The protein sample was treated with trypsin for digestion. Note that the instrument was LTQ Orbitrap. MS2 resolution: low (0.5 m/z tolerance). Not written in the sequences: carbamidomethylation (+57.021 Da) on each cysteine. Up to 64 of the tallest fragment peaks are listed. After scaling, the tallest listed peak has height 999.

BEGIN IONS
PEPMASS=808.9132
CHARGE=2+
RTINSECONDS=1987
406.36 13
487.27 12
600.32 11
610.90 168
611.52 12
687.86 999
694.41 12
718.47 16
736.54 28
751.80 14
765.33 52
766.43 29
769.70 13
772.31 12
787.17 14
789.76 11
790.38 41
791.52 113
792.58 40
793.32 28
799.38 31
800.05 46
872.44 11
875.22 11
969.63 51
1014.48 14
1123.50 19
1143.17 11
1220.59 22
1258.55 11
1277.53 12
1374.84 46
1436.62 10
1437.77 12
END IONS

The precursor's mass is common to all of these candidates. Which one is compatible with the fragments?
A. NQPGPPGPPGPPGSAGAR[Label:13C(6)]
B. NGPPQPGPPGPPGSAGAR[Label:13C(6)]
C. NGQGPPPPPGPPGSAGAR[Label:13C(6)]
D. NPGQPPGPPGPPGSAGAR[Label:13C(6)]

A, NQPGPPGPPGPPGSAGAR[Label:13C(6)]. Counting the matched b and y ions gives 11 for A, 6 for B, 5 for C and 8 for D.

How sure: 0.99
Matched peaks:
  687.86 y16++
  610.90 y14++
  969.63 y11+
  800.05 precursor-H2O++
  1374.84 y16+